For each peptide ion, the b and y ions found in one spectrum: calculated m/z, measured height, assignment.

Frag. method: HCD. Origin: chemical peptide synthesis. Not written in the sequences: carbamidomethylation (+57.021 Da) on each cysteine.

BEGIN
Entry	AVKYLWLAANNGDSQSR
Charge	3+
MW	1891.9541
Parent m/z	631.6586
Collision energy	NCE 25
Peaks
171.11  12 b2
175.12  6 y1
239.12  1 y4++
262.15  17 y2
299.21  5 b3
325.15  1 y6++
381.22  13 b6++
382.17  8 y7++
390.21  9 y3
437.76  25 b7++
439.19  21 y8++
462.27  9 b4
473.28  30 b8++
474.71  22 y9++
477.24  39 y4
508.80  9 b9++
510.23  15 y10++
565.82  4 b10++
566.77  11 y11++
575.36  30 b5
592.27  28 y5
622.84  12 b11++
649.29  100 y6
651.35  3 b12++
659.81  13 y12++
716.35  1 y13++
752.38  1 b14++
761.43  61 b6
763.33  65 y7
797.88  1 y14++
861.93  9 y15++
874.52  43 b7
877.38  69 y8
945.56  33 b8
948.41  42 y9
1016.59  16 b9
1019.45  28 y10
1130.64  4 b10
1132.53  2 y11
END

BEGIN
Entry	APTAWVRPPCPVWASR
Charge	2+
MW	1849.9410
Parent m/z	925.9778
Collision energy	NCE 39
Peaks
169.10  25 b2
175.12  62 y1
262.15  13 y2
270.14  44 b3
333.19  9 y3
341.18  38 b4
519.27  15 y4
527.26  24 b5
535.27  9 y9++
626.33  8 b6
715.39  19 y6
782.43  26 b7
791.41  6 y13++
972.47  13 y8
1069.52  100 y9
1136.57  9 b10
1332.69  9 b12
END

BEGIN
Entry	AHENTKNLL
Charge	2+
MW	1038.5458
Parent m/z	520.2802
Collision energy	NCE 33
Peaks
132.10  5 y1
209.10  100 b2
245.19  15 y2
338.15  25 b3
341.17  5 b6++
359.23  1 y3
398.19  23 b7++
452.19  10 b4
454.73  21 b8++
484.76  29 y8++
487.32  6 y4
553.24  17 b5
588.37  4 y5
681.33  24 b6
702.41  6 y6
795.37  9 b7
831.46  15 y7
908.46  3 b8
968.52  1 y8
END

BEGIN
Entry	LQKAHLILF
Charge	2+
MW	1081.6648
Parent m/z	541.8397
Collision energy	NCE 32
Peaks
166.09  95 y1
242.15  44 b2
279.17  84 y2
289.67  4 b5++
346.22  74 b6++
402.76  82 b7++
441.28  10 b4
459.30  25 b8++
578.34  37 b5
691.42  89 b6
713.43  5 y6
804.51  100 b7
841.53  36 y7
917.59  14 b8
END

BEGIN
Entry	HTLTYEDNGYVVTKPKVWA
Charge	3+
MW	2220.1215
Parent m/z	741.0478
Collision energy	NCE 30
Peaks
239.11  62 b2
276.13  38 y2
352.20  9 b3
375.20  6 y3
430.69  5 b7++
453.25  16 b4
464.78  9 y8++
487.71  5 b8++
503.30  4 y4
514.32  7 y9++
516.23  46 b9++
597.76  5 b10++
600.35  99 y5
616.31  15 b5
728.45  28 y6
745.35  26 b6
829.49  42 y7
860.38  33 b7
884.95  5 y15++
928.56  50 y8
935.47  6 y16++
973.50  9 b17++
1027.63  40 y9
1031.44  100 b9
1194.51  44 b10
1247.71  6 y11
1293.57  22 b11
1392.64  12 b12
END

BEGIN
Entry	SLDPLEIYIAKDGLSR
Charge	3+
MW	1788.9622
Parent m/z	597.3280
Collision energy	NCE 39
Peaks
175.12  21 y1
201.12  63 b2
262.15  5 y2
316.15  19 b3
338.19  5 y6++
373.71  6 y7++
375.24  3 y3
430.25  5 y8++
432.26  100 y4
511.79  18 y9++
547.28  37 y5
632.85  15 y11++
675.38  35 y6
689.39  12 y12++
737.92  13 y13++
746.42  93 y7
795.43  3 y14++
859.50  65 y8
1022.56  85 y9
1135.65  41 y10
1264.69  28 y11
1377.77  8 y12
END

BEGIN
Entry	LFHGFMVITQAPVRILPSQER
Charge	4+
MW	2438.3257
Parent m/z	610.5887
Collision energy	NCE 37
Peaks
175.12  30 y1
261.16  6 b2
308.66  5 y5++
398.22  11 b3
455.24  5 b4
519.25  5 y4
597.85  68 y10++
602.31  20 b5
616.30  35 y5
633.37  51 y11++
681.38  5 y18+++
697.40  58 y12++
721.39  5 b13++
733.35  27 b6
747.92  100 y13++
804.47  38 y14++
832.42  41 b7
842.47  9 y7
854.00  7 y15++
945.50  6 b8
END

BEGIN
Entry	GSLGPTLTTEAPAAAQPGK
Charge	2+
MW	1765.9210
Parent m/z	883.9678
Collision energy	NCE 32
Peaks
145.06  1 b2
147.11  7 y1
204.13  9 y2
258.14  4 b3
301.19  100 y3
315.17  9 b4
412.22  22 b5
429.25  13 y4
500.28  16 y5
513.27  5 b6
571.32  13 y6
626.35  7 b7
726.89  11 y15++
727.40  9 b8
739.41  71 y8
755.40  4 y16++
810.45  39 y9
811.94  1 y17++
828.45  1 b9
939.49  24 y10
957.49  1 b10
1028.53  3 b11
1040.54  40 y11
1141.58  76 y12
1254.67  16 y13
1338.69  1 b15
1355.72  6 y14
1452.77  9 y15
1466.75  1 b16
1509.79  4 y16
END

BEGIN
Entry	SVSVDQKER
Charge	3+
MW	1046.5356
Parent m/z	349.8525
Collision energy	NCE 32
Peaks
175.12  64 y1
187.11  32 b2
280.66  4 y4++
304.16  21 y2
338.17  10 y5++
387.71  8 y6++
431.22  11 y7++
432.26  26 y3
560.32  40 y4
675.34  100 y5
774.41  5 y6
861.44  4 y7
END

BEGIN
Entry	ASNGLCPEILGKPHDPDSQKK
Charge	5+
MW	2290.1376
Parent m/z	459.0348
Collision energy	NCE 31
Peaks
147.11  45 y1
159.08  14 b2
245.65  9 y4++
273.12  6 b3
275.21  13 y2
330.14  57 b4
351.69  70 y6++
409.21  24 y7++
412.88  7 y11+++
443.22  39 b5
450.58  15 y12+++
477.74  16 y8++
488.27  23 y13+++
490.30  37 y4
526.26  66 y9++
531.29  9 y14+++
563.64  66 y15+++
590.31  9 y10++
605.33  11 y5
616.98  9 y16+++
618.82  65 y11++
675.36  77 y12++
702.38  100 y6
731.90  52 y13++
796.43  25 y14++
817.41  33 y7
844.95  14 y15++
954.46  12 y8
1051.52  51 y9
1236.63  5 y11
END

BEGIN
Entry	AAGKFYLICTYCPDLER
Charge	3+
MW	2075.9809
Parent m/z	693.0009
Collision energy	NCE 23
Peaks
143.08  4 b2
175.12  3 y1
304.16  3 y2
315.17  15 y5++
328.20  4 b4
376.21  5 b7++
395.18  18 y6++
417.25  5 y3
432.75  9 b8++
475.27  2 b5
476.71  10 y7++
512.77  10 b9++
527.24  8 y8++
532.27  3 y4
563.29  9 b10++
607.25  33 y9++
629.33  100 y5
638.33  9 b6
644.82  3 b11++
663.79  7 y10++
720.34  2 y11++
724.84  6 b12++
751.41  51 b7
773.37  1 b13++
789.36  76 y6
864.50  49 b8
952.42  41 y7
967.96  7 y15++
1003.48  2 y16++
1024.53  11 b9
1053.47  35 y8
1125.58  11 b10
1213.50  20 y9
1288.64  6 b11
1448.67  2 b12
END

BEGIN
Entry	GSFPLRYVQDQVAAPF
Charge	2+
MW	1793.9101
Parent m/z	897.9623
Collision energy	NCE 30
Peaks
145.06  1 b2
166.09  1 y1
263.14  100 y2
292.13  1 b3
334.18  9 y3
389.18  1 b4
405.21  1 y4
460.75  1 b8++
502.27  1 b5
504.28  1 y5
524.78  2 b9++
582.30  2 b10++
632.34  1 y6
646.33  5 b11++
647.33  1 y11++
658.37  2 b6
695.86  2 b12++
703.88  1 y12++
731.38  1 b13++
766.90  1 b14++
821.43  1 b7
920.50  3 b8
1048.56  2 b9
1163.58  5 b10
1291.64  3 b11
1293.66  1 y11
1390.71  2 b12
1461.75  5 b13
1532.79  15 b14
END

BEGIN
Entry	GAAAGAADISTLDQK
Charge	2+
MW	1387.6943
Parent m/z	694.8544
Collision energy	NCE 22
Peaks
129.07  7 b2
147.11  19 y1
200.10  47 b3
271.14  59 b4
275.17  31 y2
328.16  39 b5
390.20  40 y3
399.20  67 b6
470.24  35 b7
503.28  11 y4
585.26  23 b8
595.31  51 y12++
604.33  18 y5
630.83  17 y13++
666.34  19 y14++
691.36  72 y6
698.35  28 b9
785.38  7 b10
804.45  29 y7
886.43  6 b11
919.47  71 y8
990.51  100 y9
1061.55  32 y10
1114.54  10 b13
1118.57  79 y11
1189.61  12 y12
1242.60  7 b14
END

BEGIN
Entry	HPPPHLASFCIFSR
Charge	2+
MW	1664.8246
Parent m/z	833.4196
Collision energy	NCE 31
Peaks
175.12  4 y1
235.12  50 b2
332.17  3 b3
409.22  2 y3
619.31  28 y10++
667.84  27 y11++
716.36  100 y12++
764.89  78 y13++
829.40  3 y6
916.43  9 y7
987.47  22 y8
1100.56  18 y9
1237.61  7 y10
1334.67  52 y11
1431.72  37 y12
1528.77  5 y13
END